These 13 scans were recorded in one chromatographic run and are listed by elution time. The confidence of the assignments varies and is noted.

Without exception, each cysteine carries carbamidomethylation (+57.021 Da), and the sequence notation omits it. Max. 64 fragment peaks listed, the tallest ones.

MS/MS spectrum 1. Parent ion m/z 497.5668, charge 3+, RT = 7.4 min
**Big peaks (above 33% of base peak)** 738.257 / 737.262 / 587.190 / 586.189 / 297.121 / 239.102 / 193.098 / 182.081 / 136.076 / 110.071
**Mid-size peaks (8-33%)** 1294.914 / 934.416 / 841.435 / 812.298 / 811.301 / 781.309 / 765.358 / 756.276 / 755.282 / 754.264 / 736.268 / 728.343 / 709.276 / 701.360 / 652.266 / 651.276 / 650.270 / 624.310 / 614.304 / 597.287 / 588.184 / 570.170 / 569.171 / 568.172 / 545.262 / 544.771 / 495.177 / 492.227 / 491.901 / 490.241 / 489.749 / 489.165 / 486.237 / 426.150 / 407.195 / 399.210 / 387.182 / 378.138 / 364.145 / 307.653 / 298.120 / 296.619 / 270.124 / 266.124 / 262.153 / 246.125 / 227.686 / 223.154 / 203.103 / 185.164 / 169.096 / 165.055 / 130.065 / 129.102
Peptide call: (-18.01)-EWSQHINGASHSR
Estimated probability: 0.60
Alternative assignments: none close
Explained peaks: 262.15 (y2); 399.21 (y3); 486.24 (y4); 614.30 (y6); 307.65 (y6(2+)); 728.34 (y7); 841.44 (y8); 489.75 (y9(2+)); 597.29 (y11(2+)); 298.12 (b2); 650.27 (b5); 934.42 (b8); 544.77 (y10-H2O(2+)); 545.26 (y10-NH3(2+)); 270.12 (a2); 491.90 (prec-NH3(3+)); 110.07 (imm(H))

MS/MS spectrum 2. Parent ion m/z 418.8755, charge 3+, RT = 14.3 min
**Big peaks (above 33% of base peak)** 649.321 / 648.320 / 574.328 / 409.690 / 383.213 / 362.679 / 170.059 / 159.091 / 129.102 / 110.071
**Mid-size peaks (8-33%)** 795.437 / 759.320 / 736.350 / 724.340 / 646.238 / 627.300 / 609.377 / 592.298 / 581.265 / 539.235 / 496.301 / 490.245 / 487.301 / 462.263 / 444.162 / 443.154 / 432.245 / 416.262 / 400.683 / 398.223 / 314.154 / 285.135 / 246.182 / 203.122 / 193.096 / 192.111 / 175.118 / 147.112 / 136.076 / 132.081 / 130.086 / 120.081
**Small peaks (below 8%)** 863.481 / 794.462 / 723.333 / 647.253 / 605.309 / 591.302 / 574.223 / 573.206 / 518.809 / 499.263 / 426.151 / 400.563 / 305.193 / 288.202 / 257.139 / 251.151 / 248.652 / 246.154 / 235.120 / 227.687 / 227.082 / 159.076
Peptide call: H(+15.99)FCGGALIHAR
Estimated probability: 0.65
Alternative assignments: none close
Explained peaks: 175.12 (y1); 246.15 (y2); 383.21 (y3); 192.11 (y3(2+)); 496.30 (y4); 248.65 (y4(2+)); 609.38 (y5); 305.19 (y5(2+)); 794.46 (y8); 646.24 (b6); 759.32 (b7); 443.15 (b3-H2O); 110.07 (imm(H)); 120.08 (imm(F))

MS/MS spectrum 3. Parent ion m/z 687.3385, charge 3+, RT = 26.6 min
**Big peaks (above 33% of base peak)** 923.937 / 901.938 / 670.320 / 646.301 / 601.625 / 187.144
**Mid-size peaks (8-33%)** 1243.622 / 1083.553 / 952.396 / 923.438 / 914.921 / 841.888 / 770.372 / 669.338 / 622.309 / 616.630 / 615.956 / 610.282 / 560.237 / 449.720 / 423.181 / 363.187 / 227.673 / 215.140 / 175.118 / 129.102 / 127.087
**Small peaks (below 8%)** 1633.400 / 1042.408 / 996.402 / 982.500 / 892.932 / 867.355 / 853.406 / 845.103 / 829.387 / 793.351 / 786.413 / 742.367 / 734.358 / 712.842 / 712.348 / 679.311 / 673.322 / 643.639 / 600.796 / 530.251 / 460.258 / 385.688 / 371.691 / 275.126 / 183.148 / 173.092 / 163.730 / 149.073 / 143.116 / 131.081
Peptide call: TLPGMHHPIQMK(+43.01)PADSEK
Estimated probability: 0.35
Alternative assignments: none close
Explained peaks: 363.19 (y3); 275.13 (y5(2+)); 646.30 (y6); 712.35 (y12(2+)); 923.44 (y16(2+)); 215.14 (b2); 1243.62 (b11); 622.31 (b11(2+)); 892.93 (b16(2+)); 129.10 (y1-H2O); 173.09 (y3-H2O(2+)); 530.25 (y9-NH3(2+)); 914.92 (y16-NH3(2+)); 853.41 (b8-H2O); 187.14 (a2); 423.18 (PGMH internal); 560.24 (PGMHH internal); 923.94 (y16(2+) 13C)

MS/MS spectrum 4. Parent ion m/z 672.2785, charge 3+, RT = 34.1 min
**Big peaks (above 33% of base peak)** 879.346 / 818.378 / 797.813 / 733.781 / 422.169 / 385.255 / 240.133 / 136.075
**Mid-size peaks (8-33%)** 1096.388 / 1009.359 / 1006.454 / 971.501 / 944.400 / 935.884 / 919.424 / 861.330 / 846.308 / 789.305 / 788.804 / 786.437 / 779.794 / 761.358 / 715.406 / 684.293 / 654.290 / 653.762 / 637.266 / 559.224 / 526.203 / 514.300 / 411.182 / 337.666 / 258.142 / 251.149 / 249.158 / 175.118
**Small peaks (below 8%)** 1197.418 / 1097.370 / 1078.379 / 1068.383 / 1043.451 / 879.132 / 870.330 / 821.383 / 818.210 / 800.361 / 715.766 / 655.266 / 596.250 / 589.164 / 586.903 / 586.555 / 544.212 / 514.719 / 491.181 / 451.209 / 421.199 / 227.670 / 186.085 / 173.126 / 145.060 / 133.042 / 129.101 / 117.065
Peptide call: GSLYQCDYSTGSCEPIR + a sodium ion in place of a proton (+21.982 Da) (site open)
Estimated probability: 0.90
Alternative assignments: none close
Explained peaks: 175.12 (y1); 385.26 (y3); 514.30 (y4); 337.67 (y5(2+)); 761.36 (y6); 818.38 (y7); 919.42 (y8); 1006.45 (y9); 653.76 (y11(2+)); 733.78 (y12(2+)); 797.81 (y13(2+)); 879.35 (y14(2+)); 935.88 (y15(2+)); 145.06 (b2); 258.14 (b3); 421.20 (b4); 846.31 (b7); 1009.36 (b8); 1096.39 (b9); 800.36 (y7-H2O); 451.21 (y8-H2O(2+)); 788.80 (y13-H2O(2+)); 789.31 (y13-NH3(2+)); 870.33 (y14-H2O(2+)); 240.13 (b3-H2O); 1078.38 (b9-H2O); 117.07 (a2); 589.16 (YQCD(+21.98) internal); 133.04 (imm(C(cam))); 136.08 (imm(Y))

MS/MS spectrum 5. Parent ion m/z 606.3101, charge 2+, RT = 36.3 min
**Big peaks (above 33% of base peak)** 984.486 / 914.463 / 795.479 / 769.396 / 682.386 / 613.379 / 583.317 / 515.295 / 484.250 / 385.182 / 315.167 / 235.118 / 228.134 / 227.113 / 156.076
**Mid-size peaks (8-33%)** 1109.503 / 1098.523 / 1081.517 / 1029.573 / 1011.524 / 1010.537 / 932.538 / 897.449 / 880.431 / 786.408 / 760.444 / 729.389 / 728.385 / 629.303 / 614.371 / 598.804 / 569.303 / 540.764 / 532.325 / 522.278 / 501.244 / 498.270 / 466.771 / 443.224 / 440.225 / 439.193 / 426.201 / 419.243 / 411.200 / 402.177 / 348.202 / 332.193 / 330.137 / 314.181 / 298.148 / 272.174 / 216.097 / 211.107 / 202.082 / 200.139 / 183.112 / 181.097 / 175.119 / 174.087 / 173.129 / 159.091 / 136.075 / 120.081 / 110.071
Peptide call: NSSYFPGK(+43.01)LR
Estimated probability: 0.40
Alternative assignments: none close
Explained peaks: 175.12 (y1); 613.38 (y5); 760.44 (y6); 1010.54 (y8); 202.08 (b2); 174.09 (a2); 120.08 (imm(F)); 136.08 (imm(Y))

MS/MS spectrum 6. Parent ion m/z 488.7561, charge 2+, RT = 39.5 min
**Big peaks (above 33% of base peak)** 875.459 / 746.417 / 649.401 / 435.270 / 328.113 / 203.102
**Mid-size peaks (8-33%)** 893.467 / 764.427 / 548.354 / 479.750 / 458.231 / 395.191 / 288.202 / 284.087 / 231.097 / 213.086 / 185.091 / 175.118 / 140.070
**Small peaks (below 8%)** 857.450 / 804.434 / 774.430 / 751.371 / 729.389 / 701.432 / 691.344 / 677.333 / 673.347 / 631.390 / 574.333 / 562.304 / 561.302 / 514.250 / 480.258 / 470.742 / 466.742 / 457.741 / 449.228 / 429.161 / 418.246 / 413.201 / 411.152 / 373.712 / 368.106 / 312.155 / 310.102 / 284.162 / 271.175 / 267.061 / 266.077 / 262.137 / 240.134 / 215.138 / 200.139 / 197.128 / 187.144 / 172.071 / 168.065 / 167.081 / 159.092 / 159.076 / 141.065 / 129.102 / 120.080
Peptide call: TED(-18.01)TIFLR
Estimated probability: 0.90
Alternative assignments: none close
Explained peaks: 175.12 (y1); 288.20 (y2); 435.27 (y3); 548.35 (y4); 649.40 (y5); 746.42 (y6); 373.71 (y6(2+)); 875.46 (y7); 231.10 (b2); 328.11 (b3); 429.16 (b4); 271.18 (y2-NH3); 418.25 (y3-NH3); 631.39 (y5-H2O); 729.39 (y6-NH3); 857.45 (y7-H2O); 213.09 (b2-H2O); 310.10 (b3-H2O); 411.15 (b4-H2O); 203.10 (a2); 479.75 (prec-H2O(2+)); 187.14 (TI-CO internal); 197.13 (TI-H2O internal); 215.14 (TI internal); 312.16 (D(-18.01)TI internal); 120.08 (imm(F))

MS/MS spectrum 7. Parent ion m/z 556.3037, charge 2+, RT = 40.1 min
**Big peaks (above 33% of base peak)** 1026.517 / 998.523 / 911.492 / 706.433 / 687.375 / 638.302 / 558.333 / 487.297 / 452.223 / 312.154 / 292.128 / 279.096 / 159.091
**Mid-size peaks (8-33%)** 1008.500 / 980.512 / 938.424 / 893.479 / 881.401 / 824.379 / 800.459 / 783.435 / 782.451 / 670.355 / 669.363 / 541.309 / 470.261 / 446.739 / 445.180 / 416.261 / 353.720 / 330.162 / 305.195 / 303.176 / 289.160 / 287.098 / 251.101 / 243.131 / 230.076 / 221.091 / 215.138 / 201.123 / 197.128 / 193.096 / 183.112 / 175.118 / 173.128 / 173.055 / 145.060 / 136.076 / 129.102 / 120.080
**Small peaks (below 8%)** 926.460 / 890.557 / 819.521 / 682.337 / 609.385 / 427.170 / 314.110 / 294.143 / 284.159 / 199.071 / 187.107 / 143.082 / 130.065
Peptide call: LSE(-18.01)LEAALQR
Estimated probability: 0.90
Alternative assignments: none close
Explained peaks: 175.12 (y1); 303.18 (y2); 416.26 (y3); 487.30 (y4); 558.33 (y5); 687.38 (y6); 800.46 (y7); 911.49 (y8); 998.52 (y9); 201.12 (b2); 312.15 (b3); 541.31 (y5-NH3); 669.36 (y6-H2O); 670.36 (y6-NH3); 782.45 (y7-H2O); 783.44 (y7-NH3); 893.48 (y8-H2O); 980.51 (y9-H2O); 183.11 (b2-H2O); 294.14 (b3-H2O); 173.13 (a2); 284.16 (a3); 143.08 (AA internal); 199.07 (SE(-18.01) internal); 215.14 (LE-CO internal); 243.13 (LE internal)

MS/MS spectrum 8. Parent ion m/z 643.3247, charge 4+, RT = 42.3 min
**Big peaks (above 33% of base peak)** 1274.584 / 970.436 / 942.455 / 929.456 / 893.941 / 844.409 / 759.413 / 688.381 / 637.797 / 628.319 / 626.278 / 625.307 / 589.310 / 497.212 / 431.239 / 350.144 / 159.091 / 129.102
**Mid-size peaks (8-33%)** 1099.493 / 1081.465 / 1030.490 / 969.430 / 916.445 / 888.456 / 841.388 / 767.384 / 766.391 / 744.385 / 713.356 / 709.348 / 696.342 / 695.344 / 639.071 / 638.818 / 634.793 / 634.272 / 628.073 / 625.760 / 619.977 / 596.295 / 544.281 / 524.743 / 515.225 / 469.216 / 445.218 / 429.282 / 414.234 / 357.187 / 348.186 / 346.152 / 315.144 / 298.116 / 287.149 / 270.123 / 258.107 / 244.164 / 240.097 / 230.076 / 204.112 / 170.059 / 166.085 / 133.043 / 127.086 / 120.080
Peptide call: QWINK(+43.01)AVGDKLPECEAVCGKPK
Estimated probability: 0.90
Alternative assignments: none close
Explained peaks: 244.16 (y2); 429.28 (y4); 589.31 (y5); 688.38 (y6); 759.41 (y7); 888.46 (y8); 524.74 (y9(2+)); 1274.58 (y11); 637.80 (y11(2+)); 844.41 (y15(2+)); 893.94 (y16(2+)); 596.30 (y16(3+)); 929.46 (y17(2+)); 619.98 (y17(3+)); 315.14 (b2); 357.19 (b5(2+)); 129.10 (y1-H2O); 1030.49 (y9-H2O); 298.12 (b2-NH3); 696.34 (b5-NH3); 348.19 (b5-H2O(2+)); 766.39 (b6-H2O); 767.38 (b6-NH3); 287.15 (a2); 638.82 (prec-H2O(4+)); 639.07 (prec-NH3(4+)); 346.15 (CGK internal); 414.23 (GDKL internal); 445.22 (VCGK internal); 133.04 (imm(C(cam))); 159.09 (imm(W))

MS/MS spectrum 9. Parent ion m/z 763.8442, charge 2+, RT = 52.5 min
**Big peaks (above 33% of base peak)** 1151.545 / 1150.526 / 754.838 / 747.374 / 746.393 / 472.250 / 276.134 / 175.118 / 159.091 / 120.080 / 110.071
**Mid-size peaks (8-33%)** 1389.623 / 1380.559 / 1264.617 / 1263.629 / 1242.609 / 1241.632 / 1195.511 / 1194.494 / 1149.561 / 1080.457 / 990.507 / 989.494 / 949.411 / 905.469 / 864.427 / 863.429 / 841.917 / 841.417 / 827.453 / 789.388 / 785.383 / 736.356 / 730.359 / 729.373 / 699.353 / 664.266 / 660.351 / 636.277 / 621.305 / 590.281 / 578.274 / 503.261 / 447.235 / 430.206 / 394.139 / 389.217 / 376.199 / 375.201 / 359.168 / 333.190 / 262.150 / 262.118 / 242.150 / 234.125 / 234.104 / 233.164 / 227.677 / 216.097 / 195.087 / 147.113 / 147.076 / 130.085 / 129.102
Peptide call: HGT(-18.01)DDGVVWMNWK
Estimated probability: 0.35
Alternative assignments: HGTDD(-18.01)GVVWMNWK - 0.30; HGTD(-18.01)DGVVWMNWK - 0.25
Same sequence; the site is what is uncertain.
Explained peaks for the first candidate: 147.11 (y1); 333.19 (y2); 447.24 (y3); 578.27 (y4); 863.43 (y6); 1389.62 (y12); 195.09 (b2); 664.27 (b7); 949.41 (b9); 1080.46 (b10); 1194.49 (b11); 1380.56 (b12); 129.10 (y1-H2O); 130.09 (y1-NH3); 430.21 (y3-NH3); 754.84 (prec-H2O(2+)); 110.07 (imm(H)); 159.09 (imm(W))

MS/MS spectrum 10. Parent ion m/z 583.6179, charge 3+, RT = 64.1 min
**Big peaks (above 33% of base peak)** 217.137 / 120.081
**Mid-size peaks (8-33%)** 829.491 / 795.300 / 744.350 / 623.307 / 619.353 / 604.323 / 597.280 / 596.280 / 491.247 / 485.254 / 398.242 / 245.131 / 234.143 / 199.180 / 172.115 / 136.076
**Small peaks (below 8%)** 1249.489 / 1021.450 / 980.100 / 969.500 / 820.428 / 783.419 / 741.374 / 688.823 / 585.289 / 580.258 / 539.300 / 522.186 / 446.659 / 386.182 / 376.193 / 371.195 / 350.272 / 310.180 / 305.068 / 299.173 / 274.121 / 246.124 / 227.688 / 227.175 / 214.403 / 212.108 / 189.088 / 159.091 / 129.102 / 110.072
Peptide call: MLQMFEDLHIQESK
Estimated probability: 0.99
Alternative assignments: none close
Explained peaks: 234.14 (y2); 491.25 (y4); 246.12 (y4(2+)); 604.32 (y5); 741.37 (y6); 371.20 (y6(2+)); 969.50 (y8); 485.25 (y8(2+)); 623.31 (y10(2+)); 688.82 (y11(2+)); 245.13 (b2); 129.10 (y1-H2O); 744.35 (y12-NH3(2+)); 217.14 (a2); 110.07 (imm(H)); 120.08 (imm(F))

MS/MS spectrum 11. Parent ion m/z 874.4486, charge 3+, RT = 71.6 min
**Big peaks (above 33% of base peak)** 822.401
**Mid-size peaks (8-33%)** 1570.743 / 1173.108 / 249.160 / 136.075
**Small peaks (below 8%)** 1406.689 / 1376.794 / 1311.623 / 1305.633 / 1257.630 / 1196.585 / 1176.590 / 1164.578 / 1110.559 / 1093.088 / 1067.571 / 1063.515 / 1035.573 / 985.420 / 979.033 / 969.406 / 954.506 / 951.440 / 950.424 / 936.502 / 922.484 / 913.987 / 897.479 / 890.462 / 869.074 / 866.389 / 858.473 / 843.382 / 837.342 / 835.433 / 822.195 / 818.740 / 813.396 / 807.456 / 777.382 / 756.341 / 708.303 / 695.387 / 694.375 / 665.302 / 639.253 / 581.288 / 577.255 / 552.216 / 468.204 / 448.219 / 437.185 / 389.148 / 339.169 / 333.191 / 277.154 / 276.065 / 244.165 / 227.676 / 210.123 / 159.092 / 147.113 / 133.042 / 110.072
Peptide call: YLCDLIESNHPIVLGPNNTNLPK
Estimated probability: 0.99
Alternative assignments: none close
Explained peaks: 147.11 (y1); 244.17 (y2); 897.48 (y8); 954.51 (y9); 1067.57 (y10); 1376.79 (y13); 922.48 (y17(2+)); 979.03 (y18(2+)); 1035.57 (y19(2+)); 1093.09 (y20(2+)); 1173.11 (y21(2+)); 277.15 (b2); 437.19 (b3); 552.22 (b4); 665.30 (b5); 936.50 (y9-H2O); 913.99 (y17-NH3(2+)); 1164.58 (y21-NH3(2+)); 249.16 (a2); 389.15 (LCD internal); 110.07 (imm(H)); 133.04 (imm(C(cam))); 136.08 (imm(Y))

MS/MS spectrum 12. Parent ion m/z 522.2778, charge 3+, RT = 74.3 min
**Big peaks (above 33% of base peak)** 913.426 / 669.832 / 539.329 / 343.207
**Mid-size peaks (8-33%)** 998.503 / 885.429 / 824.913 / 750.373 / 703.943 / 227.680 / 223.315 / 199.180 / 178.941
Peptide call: LLDAVDTYIPVPAR with a sodium ion in place of a proton (+21.982 Da) (unlocalised)
Estimated probability: 0.40
Alternative assignments: none close
Explained peaks: 343.21 (y3); 539.33 (y5); 669.83 (y12(2+)); 750.37 (b7); 913.43 (b8); 199.18 (a2); 885.43 (a8)

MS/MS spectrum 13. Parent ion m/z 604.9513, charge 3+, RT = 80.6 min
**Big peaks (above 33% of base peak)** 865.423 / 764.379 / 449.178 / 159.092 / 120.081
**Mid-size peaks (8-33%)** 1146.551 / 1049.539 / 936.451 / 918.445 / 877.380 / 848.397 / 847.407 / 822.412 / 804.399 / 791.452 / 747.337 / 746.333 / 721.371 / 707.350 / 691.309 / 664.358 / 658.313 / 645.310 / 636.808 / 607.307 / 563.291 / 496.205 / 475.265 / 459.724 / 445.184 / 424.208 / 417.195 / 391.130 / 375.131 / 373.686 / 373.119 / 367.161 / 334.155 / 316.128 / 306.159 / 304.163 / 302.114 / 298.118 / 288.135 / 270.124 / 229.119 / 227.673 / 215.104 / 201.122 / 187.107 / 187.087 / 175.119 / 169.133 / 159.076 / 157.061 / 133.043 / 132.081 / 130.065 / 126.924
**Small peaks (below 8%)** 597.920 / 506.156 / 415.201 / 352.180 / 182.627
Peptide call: EWFWDLATGTMK(+43.01)ER
Estimated probability: 0.90
Alternative assignments: none close
Explained peaks: 175.12 (y1); 304.16 (y2); 475.27 (y3); 707.35 (y5); 764.38 (y6); 865.42 (y7); 936.45 (y8); 1049.54 (y9); 316.13 (b2); 877.38 (b6); 747.34 (y6-NH3); 373.69 (y6-H2O(2+)); 847.41 (y7-H2O); 848.40 (y7-NH3); 424.21 (y7-H2O(2+)); 918.45 (y8-H2O); 459.72 (y8-H2O(2+)); 1146.55 (y10-H2O); 298.12 (b2-H2O); 445.18 (b3-H2O); 746.33 (b12-H2O(2+)); 288.14 (a2); 159.08 (TG internal); 201.12 (DL-CO internal); 229.12 (DL internal); 302.11 (WD internal); 306.16 (WF-CO internal); 334.16 (WF internal); 120.08 (imm(F)); 159.09 (imm(W))

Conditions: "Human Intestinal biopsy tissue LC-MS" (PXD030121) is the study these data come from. Taxon: Homo sapiens. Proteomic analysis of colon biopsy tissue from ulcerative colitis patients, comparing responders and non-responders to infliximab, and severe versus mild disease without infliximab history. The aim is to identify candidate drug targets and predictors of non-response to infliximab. The sample: material: colon biopsy tissue; clinical group: severe ulcerative colitis; treatment: none (no infliximab history). For digestion, trypsin was used. Tandem mass spectra were obtained on Orbitrap Exploris 480 by means of HCD fragmentation.